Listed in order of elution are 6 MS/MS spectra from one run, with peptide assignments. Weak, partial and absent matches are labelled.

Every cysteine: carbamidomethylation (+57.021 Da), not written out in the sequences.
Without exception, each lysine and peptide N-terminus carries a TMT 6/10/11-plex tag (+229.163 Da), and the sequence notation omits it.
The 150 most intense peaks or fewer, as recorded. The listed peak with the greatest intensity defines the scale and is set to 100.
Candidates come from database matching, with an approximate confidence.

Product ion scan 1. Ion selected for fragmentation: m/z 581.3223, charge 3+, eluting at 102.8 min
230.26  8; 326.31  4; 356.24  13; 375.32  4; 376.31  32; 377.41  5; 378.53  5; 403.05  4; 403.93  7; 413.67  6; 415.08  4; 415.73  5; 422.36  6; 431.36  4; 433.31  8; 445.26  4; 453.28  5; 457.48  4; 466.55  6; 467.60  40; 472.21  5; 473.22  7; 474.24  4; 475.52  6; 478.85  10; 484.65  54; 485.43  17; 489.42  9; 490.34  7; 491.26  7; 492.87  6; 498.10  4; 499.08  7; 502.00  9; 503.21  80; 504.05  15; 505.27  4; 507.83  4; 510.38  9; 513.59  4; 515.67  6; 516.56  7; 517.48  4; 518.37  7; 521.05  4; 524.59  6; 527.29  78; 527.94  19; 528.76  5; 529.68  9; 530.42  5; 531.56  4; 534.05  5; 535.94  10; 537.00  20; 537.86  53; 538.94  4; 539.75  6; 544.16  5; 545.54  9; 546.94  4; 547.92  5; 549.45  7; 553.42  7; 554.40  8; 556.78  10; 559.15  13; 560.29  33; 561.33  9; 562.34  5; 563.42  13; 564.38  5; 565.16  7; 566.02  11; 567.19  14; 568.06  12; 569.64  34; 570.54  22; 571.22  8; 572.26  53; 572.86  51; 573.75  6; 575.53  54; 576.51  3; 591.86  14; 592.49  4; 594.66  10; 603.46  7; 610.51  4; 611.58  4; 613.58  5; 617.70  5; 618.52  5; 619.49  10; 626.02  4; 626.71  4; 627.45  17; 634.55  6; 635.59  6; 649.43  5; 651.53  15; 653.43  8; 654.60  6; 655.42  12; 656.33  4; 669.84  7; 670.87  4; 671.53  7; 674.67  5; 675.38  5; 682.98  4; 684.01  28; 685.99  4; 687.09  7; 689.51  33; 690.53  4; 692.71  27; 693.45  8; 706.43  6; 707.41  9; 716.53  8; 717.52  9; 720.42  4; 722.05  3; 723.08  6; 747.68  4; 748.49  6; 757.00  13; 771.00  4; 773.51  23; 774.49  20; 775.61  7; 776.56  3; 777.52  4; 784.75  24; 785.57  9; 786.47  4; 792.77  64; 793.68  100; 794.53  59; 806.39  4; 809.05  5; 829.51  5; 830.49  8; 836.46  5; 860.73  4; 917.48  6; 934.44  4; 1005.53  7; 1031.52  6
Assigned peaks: 376.31 -> y1 | 489.42 -> y2 | 560.29 -> y3 | 689.51 -> y4 | 716.53 -> b4 | 829.51 -> b5 | 527.29 -> b7²⁺ | 591.86 -> b8²⁺ | 684.01 -> b10²⁺ or y10-H2O²⁺ | 377.41 -> y1+i | 561.33 -> y3+i | 690.53 -> y4+i
Hits:
1) QNMILSDEAIK, carrying a sodium ion in place of a proton (+21.982 Da) at an undetermined site: 40%

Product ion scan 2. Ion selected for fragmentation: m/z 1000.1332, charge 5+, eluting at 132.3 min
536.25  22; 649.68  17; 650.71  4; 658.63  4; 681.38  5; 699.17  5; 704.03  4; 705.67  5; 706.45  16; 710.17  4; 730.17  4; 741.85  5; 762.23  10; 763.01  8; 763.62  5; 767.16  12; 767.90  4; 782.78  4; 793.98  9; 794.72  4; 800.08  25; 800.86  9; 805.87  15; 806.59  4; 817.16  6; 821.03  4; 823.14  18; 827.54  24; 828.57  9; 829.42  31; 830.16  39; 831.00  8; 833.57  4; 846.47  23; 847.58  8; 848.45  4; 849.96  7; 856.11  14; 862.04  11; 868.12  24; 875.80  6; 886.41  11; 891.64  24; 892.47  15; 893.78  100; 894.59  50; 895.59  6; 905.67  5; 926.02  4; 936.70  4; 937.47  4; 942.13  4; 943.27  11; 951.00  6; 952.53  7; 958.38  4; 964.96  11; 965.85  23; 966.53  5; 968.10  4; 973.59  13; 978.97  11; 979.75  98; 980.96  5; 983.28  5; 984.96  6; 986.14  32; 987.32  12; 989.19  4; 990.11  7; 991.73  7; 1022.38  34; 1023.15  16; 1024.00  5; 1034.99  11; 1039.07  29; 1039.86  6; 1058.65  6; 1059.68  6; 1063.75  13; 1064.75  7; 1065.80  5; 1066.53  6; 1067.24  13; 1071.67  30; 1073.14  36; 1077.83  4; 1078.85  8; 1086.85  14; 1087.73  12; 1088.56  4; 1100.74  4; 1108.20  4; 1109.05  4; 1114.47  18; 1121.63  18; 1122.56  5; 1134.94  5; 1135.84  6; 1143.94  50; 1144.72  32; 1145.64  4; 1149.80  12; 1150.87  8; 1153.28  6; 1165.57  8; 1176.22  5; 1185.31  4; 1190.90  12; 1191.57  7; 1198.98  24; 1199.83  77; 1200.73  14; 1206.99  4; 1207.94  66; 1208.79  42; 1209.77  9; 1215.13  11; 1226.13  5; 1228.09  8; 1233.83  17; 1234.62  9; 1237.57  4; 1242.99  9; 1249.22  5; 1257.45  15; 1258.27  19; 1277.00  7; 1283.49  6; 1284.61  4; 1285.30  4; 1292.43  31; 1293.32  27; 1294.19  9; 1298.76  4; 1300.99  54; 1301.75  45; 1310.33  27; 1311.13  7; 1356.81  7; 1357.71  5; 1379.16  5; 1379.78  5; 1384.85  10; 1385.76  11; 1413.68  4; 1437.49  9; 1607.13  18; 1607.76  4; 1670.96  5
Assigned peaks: 973.59 -> y7 | 649.68 -> y10²⁺ | 891.64 -> y14²⁺ | 1022.38 -> y16²⁺ | 1086.85 -> y17²⁺ | 1143.94 -> y18²⁺ | 1207.94 -> y19²⁺ | 1257.45 -> y20²⁺ | 1300.99 -> y21²⁺ | 1039.07 -> y26³⁺ | 1071.67 -> y27³⁺ | 846.47 -> b6 | 1058.65 -> b8 | 829.42 -> b11²⁺ | 893.78 -> b12²⁺ | 1063.75 -> b15²⁺ | 1149.80 -> b17²⁺ | 1242.99 -> b19²⁺ | 1292.43 -> b20²⁺ | 1233.83 -> b19-H2O²⁺ | 847.58 -> b6+i
Hits:
1) VTVESTPDLEKQPNEN(deam)GVSVQNENFEEIINLPIGSKPSR: 30%
2) VTVESTPDLEKQPNENGVSVQNENFEEIIN(deam)LPIGSKPSR: 20%

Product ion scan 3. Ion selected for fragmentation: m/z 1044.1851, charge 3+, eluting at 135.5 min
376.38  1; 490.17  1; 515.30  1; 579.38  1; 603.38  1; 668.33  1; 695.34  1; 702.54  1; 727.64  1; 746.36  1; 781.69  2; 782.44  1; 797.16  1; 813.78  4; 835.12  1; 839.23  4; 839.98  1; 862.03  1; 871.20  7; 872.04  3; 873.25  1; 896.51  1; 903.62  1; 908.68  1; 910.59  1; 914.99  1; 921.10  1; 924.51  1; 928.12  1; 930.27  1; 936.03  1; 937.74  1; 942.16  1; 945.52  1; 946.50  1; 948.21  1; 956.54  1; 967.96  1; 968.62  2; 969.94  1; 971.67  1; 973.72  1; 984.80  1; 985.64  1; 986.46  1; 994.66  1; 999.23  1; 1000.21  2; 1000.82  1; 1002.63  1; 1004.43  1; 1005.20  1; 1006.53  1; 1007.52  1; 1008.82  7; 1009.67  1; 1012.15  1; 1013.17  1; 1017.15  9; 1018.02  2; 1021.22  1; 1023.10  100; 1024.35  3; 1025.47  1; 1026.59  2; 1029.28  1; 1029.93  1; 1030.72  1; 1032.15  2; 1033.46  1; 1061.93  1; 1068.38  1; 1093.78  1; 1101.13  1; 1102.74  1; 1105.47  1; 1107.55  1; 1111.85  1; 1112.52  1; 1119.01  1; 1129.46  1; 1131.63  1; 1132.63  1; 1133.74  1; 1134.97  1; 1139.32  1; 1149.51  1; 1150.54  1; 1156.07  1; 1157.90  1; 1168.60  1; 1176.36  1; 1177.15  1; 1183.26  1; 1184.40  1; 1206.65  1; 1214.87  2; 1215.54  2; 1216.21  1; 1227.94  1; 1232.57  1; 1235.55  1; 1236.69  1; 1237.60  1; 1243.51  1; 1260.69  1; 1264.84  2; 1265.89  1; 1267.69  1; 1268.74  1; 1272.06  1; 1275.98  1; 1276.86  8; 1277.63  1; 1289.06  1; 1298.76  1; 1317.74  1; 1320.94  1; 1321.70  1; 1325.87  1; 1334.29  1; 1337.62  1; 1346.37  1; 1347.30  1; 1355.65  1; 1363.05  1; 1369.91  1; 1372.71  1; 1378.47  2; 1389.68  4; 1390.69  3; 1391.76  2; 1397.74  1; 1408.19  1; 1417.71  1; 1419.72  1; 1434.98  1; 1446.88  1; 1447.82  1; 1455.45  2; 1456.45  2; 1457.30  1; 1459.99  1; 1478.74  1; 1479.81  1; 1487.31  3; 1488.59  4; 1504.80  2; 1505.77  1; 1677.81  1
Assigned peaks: 839.23 -> y12²⁺ | 1276.86 -> y19²⁺ | 871.20 -> b13²⁺ | 1488.59 -> y10-NH3
Hits:
1) SM(ox)DLSEYIIRGDDEEWN(deam)EVLNK: 80%

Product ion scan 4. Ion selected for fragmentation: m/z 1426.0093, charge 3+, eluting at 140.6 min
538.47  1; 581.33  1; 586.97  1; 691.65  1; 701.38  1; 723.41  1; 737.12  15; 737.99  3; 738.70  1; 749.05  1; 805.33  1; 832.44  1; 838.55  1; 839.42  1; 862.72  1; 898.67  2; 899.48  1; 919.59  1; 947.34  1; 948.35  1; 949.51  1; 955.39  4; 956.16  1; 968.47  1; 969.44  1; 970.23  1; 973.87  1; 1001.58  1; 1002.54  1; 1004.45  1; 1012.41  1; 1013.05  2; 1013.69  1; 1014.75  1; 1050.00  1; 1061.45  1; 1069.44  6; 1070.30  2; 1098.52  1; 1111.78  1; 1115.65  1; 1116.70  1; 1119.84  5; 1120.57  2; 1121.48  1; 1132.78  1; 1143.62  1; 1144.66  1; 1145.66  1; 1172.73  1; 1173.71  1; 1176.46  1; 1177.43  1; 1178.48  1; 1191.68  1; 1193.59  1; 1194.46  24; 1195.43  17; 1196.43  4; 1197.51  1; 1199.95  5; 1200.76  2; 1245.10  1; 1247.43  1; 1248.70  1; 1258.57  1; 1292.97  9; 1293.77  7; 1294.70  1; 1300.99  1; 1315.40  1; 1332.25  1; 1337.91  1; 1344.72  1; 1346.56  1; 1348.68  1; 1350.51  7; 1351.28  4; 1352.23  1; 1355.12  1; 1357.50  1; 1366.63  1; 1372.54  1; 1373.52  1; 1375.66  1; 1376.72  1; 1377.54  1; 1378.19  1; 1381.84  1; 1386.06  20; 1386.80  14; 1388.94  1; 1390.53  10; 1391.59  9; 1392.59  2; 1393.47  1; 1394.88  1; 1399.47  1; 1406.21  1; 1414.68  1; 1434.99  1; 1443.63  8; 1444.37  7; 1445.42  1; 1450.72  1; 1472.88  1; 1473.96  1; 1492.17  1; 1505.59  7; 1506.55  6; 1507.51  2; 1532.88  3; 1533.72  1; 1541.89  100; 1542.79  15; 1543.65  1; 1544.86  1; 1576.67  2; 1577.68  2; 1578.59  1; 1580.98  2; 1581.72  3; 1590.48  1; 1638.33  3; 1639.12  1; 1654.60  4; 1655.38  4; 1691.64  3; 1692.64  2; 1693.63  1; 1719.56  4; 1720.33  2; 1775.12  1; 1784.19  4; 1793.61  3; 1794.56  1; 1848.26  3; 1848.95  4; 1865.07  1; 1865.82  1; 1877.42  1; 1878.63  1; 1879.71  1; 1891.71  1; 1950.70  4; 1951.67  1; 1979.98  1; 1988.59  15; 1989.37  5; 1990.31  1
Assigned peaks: 1194.46 -> y11 | 1390.53 -> y13 | 1505.59 -> y14 | 1691.64 -> y16 | 1580.98 -> y26²⁺ | 1638.33 -> y27²⁺ | 1793.61 -> y29²⁺ | 1988.59 -> y33²⁺ | 1292.97 -> b18²⁺ | 1386.06 -> b20²⁺ | 1443.63 -> b21²⁺ | 1541.89 -> b23²⁺ | 1719.56 -> b26²⁺ | 1848.26 -> b28²⁺ | 1950.70 -> b30²⁺ | 1532.88 -> b23-H2O²⁺ | 1195.43 -> y11+i | 1391.59 -> y13+i | 1506.55 -> y14+i | 1692.64 -> y16+i
Hits:
1) APPPVFYN(deam)KPPEIDITCWDADPVPEEEEGFEGGD: 45%
2) APPPVFYNKPPEIDITCWDADPVPEEEEGFEGGD at M+1: 5%

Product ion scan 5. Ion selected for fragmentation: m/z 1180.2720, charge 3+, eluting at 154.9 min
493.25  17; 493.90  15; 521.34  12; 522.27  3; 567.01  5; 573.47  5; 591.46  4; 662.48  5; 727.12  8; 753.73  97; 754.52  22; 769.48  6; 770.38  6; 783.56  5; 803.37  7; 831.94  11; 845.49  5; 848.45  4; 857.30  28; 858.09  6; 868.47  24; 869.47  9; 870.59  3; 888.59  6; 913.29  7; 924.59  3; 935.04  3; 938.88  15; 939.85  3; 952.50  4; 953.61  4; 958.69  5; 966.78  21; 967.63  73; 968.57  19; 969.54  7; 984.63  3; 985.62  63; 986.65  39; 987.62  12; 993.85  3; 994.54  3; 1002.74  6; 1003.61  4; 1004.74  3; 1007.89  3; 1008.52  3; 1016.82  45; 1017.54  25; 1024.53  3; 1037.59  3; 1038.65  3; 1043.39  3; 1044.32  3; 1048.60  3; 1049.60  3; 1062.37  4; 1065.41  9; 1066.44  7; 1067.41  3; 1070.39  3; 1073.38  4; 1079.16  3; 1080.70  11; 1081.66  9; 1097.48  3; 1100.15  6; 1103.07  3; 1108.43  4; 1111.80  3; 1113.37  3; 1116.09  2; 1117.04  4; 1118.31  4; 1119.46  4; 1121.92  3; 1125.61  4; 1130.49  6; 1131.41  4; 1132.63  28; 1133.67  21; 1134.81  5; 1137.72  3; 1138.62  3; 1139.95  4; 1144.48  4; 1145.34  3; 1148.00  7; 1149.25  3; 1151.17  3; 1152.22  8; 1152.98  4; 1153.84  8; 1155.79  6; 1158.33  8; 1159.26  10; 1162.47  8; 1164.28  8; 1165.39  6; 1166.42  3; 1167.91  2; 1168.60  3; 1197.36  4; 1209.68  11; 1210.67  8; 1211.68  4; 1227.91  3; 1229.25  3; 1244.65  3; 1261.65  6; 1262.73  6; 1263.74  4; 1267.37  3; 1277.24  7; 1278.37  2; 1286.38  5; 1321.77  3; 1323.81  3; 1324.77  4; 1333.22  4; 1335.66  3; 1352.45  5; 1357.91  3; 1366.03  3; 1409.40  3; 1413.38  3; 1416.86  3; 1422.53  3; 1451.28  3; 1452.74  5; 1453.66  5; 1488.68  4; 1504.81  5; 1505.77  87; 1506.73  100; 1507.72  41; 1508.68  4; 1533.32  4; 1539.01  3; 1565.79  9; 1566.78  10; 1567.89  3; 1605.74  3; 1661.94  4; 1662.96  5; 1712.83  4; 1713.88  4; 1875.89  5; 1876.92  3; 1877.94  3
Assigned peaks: 591.46 -> y3 | 888.59 -> y6 | 985.62 -> y7 | 493.25 -> y7²⁺ | 1132.63 -> y8 | 1261.65 -> y9 | 1505.77 -> y11 | 753.73 -> y11²⁺ | 1661.94 -> y13 | 831.94 -> y13²⁺ | 769.48 -> b5 | 868.47 -> b6 | 1080.70 -> b8 | 1209.68 -> b9 | 1323.81 -> b10 | 1452.74 -> b11 | 727.12 -> b11²⁺ | 1565.79 -> b12 | 1712.83 -> b13 | 857.30 -> b13²⁺ | 1875.89 -> b14 | 938.88 -> b14²⁺ | 966.78 -> b15²⁺ | 1016.82 -> b16²⁺ | 1065.41 -> b17²⁺ | 1244.65 -> y9-NH3 | 869.47 -> b6+i | 1081.66 -> b8+i | 1133.67 -> y8+i | 1210.67 -> b9+i | 1262.73 -> y9+i | 1453.66 -> b11+i | 1506.73 -> y11+i | 1566.78 -> b12+i | 1713.88 -> b13+i | 1876.92 -> b14+i
Hits:
1) DNNPVVVLENELM(ox)YGVPFEFPPEAQSK at M+2: 55%
2) DNNPVVVLEN(deam)ELM(ox)YGVPFEFPPEAQSK at M+1: 25%
3) DNN(deam)PVVVLENELM(ox)YGVPFEFPPEAQSK at M+1: 10%
4) DN(deam)NPVVVLENELM(ox)YGVPFEFPPEAQSK at M+1: 10%

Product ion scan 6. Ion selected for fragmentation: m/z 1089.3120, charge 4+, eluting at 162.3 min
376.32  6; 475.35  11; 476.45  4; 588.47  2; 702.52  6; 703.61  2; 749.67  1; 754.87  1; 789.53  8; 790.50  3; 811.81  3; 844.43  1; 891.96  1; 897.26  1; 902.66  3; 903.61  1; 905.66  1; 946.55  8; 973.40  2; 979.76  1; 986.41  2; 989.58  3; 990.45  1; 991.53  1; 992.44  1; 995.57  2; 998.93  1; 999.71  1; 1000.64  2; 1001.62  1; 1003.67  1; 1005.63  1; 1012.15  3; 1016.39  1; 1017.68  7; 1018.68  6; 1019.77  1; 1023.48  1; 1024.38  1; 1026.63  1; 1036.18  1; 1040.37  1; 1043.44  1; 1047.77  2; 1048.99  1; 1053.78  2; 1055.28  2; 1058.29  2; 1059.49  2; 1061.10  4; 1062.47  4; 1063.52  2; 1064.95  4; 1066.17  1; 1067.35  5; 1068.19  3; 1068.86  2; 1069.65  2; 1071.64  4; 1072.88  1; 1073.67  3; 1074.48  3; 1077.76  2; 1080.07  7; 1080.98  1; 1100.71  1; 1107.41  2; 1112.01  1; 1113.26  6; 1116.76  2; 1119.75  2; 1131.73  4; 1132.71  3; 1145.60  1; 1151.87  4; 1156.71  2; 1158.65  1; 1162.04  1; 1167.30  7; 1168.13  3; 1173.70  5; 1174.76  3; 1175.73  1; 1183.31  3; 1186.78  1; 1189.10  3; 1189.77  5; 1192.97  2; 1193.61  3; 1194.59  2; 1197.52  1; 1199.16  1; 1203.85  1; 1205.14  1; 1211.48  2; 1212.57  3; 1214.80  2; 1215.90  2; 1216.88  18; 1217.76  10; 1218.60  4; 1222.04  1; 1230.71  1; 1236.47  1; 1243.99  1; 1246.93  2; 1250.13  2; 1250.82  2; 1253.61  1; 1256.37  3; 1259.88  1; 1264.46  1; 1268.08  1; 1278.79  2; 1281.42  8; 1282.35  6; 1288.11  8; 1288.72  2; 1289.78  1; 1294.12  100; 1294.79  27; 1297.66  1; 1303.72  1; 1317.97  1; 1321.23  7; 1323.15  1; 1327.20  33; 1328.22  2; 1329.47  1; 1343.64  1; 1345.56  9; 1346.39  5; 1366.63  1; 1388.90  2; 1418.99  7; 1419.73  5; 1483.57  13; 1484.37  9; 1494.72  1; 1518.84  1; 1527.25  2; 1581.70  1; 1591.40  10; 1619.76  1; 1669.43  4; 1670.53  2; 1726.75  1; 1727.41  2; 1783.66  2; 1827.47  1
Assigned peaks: 376.32 -> y1 | 475.35 -> y2 | 588.47 -> y3 | 702.52 -> y4 | 789.53 -> y5 | 902.66 -> y6 | 1017.68 -> y7 | 1116.76 -> y8 | 1173.70 -> y9 | 1294.79 -> y31³⁺ | 1062.47 -> b7 | 1193.61 -> b8 | 1131.73 -> b16²⁺ | 1167.30 -> b17²⁺ | 1216.88 -> b18²⁺ | 1345.56 -> b20²⁺ | 1483.57 -> b22²⁺ | 1527.25 -> b23²⁺ | 1591.40 -> b24²⁺ | 1669.43 -> b26²⁺ | 476.45 -> y2+i | 703.61 -> y4+i | 790.50 -> y5+i | 903.61 -> y6+i | 1063.52 -> b7+i | 1174.76 -> y9+i | 1194.59 -> b8+i
Hits:
1) ENIEEFAMGPEEAVKEAVEQ(deam)FESQGVDLSNIVK: 55%
2) EN(deam)IEEFAMGPEEAVKEAVEQFESQGVDLSNIVK: 25%

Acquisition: Sample organism: Homo sapiens. enzyme=trypsin. Tandem mass spectra were obtained on Orbitrap Fusion Lumos by means of CID fragmentation. Fragments were measured at unit resolution, so match them within 0.5 m/z.